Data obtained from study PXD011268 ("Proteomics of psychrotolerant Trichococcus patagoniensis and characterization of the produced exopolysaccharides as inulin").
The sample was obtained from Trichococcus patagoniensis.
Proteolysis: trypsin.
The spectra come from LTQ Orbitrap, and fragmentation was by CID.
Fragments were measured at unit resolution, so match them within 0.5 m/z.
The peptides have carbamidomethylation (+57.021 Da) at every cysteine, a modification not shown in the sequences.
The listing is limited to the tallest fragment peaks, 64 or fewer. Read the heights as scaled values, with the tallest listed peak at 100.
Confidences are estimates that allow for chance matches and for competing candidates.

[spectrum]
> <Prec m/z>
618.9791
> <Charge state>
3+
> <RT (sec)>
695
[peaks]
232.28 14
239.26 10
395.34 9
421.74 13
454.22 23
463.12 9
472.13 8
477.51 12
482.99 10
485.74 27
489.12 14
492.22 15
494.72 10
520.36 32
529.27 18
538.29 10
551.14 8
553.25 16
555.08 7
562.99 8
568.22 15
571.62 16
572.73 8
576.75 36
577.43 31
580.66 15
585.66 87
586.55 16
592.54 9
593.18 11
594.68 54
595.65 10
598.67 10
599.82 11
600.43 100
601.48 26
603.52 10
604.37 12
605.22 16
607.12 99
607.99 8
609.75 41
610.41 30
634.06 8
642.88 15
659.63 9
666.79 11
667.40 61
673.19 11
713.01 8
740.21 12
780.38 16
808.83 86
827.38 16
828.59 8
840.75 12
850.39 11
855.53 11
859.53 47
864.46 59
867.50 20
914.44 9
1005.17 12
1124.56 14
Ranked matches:
1) HTGLKGHEQSIGGGTYGR: 0.99
Modifications: none; Chemical formula: C78H123N27O26; Calculated monoisotopic mass: 1853.9133 Da; Explained intensity: 35%; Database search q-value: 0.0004; Protein: Succinyl-diaminopimelate desuccinylase (C8U37_109141, A0A2T5IKL9); Protein positions: 403-420
Labelled peaks: y16++ at 808.83; y7+ at 667.40; b11++ or b6+ at 594.68; y17++ at 859.53; b5-NH3+ at 520.36; b6-NH3+ at 577.43; y6+ at 610.41; b14+++ at 454.22; y9+ at 867.50; y5+ at 553.25; y8+ at 780.38; y11+ at 1124.56; y2+ at 232.28; b10++ at 538.29; b9++ at 494.72; b2+ at 239.26; y3+ at 395.34; y11++ at 562.99